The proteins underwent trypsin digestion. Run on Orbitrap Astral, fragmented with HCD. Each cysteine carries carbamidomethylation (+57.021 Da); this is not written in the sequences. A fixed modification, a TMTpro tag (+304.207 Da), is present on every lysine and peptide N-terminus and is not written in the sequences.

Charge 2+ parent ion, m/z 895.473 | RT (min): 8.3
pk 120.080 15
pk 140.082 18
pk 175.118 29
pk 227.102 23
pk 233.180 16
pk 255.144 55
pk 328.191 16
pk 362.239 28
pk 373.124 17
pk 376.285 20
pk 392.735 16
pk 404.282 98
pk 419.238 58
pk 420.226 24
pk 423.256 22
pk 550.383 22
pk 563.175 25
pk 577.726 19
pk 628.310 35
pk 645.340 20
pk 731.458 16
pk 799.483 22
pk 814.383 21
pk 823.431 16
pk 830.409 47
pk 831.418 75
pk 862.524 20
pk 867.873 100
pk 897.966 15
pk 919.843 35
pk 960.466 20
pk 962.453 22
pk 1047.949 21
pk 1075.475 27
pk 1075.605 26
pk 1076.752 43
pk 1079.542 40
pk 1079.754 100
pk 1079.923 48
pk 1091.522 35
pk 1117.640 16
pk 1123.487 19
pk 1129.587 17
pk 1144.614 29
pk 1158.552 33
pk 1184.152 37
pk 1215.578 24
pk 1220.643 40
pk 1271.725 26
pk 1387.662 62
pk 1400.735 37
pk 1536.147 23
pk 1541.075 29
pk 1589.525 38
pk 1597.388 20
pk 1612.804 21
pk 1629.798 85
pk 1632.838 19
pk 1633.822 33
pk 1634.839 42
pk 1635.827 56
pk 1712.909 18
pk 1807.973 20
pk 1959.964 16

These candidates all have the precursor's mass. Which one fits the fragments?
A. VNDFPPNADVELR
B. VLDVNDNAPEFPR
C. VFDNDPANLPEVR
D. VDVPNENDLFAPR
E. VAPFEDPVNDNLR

The answer is B. b and y ions matched to peaks: 2 for A, 7 for B, 2 for C, 2 for D and 2 for E.

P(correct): 99%
Peak labels:
imm F 120.080
y1 175.118
y2-17 255.144
a1 376.285
b1 404.282
y3 419.238
y5-17 628.310
y5 645.340
b4 731.458
y7 830.409
y10 1158.552